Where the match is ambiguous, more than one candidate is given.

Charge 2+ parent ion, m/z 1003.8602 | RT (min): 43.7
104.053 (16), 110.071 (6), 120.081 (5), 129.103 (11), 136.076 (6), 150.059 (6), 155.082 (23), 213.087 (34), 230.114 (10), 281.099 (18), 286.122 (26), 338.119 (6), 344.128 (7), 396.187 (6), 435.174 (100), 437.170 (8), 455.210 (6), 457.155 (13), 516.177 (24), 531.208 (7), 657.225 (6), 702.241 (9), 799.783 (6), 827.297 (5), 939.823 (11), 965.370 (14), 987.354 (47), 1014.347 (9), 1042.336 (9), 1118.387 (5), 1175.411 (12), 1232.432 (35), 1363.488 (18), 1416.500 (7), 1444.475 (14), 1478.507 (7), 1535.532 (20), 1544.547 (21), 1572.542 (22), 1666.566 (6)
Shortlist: unassigned
Observed mass: 2005.706 Da

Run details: The study covers Nitratidesulfovibrio vulgaris str. Hildenborough and Methanococcus maripaludis S2. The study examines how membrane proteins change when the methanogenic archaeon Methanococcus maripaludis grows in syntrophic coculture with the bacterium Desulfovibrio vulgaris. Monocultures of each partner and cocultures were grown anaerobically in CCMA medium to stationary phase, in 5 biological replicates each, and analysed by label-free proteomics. Conditions of this sample: treatment: monoculture; material: whole cells; medium: CCMA medium, anaerobic, 37 °C; time: stationary phase. The digesting enzyme was trypsin. How were the spectra acquired? On Orbitrap Exploris 480, using HCD.